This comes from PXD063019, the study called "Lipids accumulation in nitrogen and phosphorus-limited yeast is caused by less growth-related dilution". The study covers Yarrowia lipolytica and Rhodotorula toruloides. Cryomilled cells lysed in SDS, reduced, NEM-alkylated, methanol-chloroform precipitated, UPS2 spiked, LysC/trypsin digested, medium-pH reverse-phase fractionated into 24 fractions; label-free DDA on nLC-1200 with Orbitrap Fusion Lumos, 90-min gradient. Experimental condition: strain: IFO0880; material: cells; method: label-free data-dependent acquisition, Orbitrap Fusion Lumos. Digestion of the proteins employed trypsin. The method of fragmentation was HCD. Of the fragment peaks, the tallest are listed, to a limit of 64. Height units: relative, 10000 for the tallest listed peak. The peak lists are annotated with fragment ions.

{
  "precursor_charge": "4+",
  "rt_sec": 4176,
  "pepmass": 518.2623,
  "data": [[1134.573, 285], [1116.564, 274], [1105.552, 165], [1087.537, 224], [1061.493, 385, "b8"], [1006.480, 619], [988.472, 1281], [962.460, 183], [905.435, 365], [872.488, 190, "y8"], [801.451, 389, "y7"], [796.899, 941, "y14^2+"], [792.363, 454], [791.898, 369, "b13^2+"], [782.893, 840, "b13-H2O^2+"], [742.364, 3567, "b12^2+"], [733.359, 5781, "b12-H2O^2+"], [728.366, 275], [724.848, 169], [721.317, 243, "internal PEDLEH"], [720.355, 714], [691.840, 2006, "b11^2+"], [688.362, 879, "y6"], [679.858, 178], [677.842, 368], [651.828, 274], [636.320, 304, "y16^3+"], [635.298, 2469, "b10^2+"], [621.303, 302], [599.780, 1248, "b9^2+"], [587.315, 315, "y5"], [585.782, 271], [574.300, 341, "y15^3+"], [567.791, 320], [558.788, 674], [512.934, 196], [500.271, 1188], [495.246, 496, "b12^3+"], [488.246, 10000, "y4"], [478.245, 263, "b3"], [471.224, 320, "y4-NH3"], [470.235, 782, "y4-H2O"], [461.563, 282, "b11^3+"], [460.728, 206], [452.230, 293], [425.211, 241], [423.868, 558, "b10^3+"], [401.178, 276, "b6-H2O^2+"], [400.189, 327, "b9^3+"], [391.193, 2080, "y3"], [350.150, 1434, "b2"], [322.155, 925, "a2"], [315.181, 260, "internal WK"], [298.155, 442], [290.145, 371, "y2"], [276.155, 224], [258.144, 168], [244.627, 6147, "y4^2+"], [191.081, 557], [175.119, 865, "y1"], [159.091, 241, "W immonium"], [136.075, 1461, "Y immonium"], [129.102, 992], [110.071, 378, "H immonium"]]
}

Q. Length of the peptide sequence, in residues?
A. The peptide has 17 residues.

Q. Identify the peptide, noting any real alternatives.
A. YWKPEDLEHALTVPTDR, confident, 99%

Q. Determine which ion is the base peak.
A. Peak m/z 488.246 -> y4: the last 4 residues (PTDR), charge 1+.

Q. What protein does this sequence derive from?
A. Ammonium-dependent carbamoyl phosphate synthetase (RHTO0S_01e12508g, A0A061AEN9, Rhodotorula toruloides), residues 492 to 508 (shared; other genes: 1).

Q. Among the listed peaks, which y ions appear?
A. y1, y2, y3, y4, y5, y6, y7, y8, y14, y15 and y16.

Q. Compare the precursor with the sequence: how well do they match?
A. Referenced to the computed m/z of 518.2627, the error is -0.8 ppm.